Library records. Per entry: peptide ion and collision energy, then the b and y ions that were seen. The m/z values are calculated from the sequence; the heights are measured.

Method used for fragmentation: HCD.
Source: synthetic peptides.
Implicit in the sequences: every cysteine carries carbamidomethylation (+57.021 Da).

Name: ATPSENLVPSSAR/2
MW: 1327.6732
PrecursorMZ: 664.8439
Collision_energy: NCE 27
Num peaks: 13
173.092 30 b(2)
175.119 10 y(1)
517.273 599 y(5)
578.801 999 y(11) 2+
616.341 200 y(6)
629.325 40 y(12) 2+
713.346 20 b(7)
729.425 80 y(7)
812.415 20 b(8)
843.468 130 y(8)
972.511 70 y(9)
1059.543 80 y(10)
1156.596 120 y(11)

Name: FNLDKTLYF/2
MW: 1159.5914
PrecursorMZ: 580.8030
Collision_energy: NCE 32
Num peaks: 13
166.086 999 y(1)
262.119 749 b(2)
329.150 350 y(2)
375.203 70 b(3)
490.230 80 b(4)
618.325 60 b(5)
671.376 90 y(5)
719.372 160 b(6)
786.403 240 y(6)
832.456 280 b(7)
899.487 230 y(7)
995.520 100 b(8)
1013.530 80 y(8)

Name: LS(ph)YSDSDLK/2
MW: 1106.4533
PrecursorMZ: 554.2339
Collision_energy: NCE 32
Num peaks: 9
147.113 340 y(1)
260.197 999 y(2)
281.090 150 b(2)
375.224 160 y(3)
462.256 460 y(4)
577.283 300 y(5)
664.315 949 y(6)
827.378 370 y(7)
994.377 120 y(8)

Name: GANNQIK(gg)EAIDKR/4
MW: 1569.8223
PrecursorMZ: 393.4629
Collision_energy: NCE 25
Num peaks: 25
129.066 500 b(2)
152.111 50 y(2) 2+
175.119 120 y(1)
209.624 30 y(3) 2+
243.109 140 b(3)
266.166 40 y(4) 2+
301.685 240 y(5) 2+
303.214 669 y(2)
325.186 120 y(7) 3+
357.152 220 b(4)
362.880 180 y(8) 3+
366.206 300 y(6) 2+
405.567 40 y(9) 3+
418.241 370 y(3)
443.581 370 y(10) 3+
481.595 430 y(11) 3+
487.275 999 y(7) 2+
505.274 40 y(12) 3+
531.325 230 y(4)
543.817 689 y(8) 2+
602.362 290 y(5)
607.846 360 y(9) 2+
664.868 340 y(10) 2+
731.405 260 y(6)
973.543 50 y(7)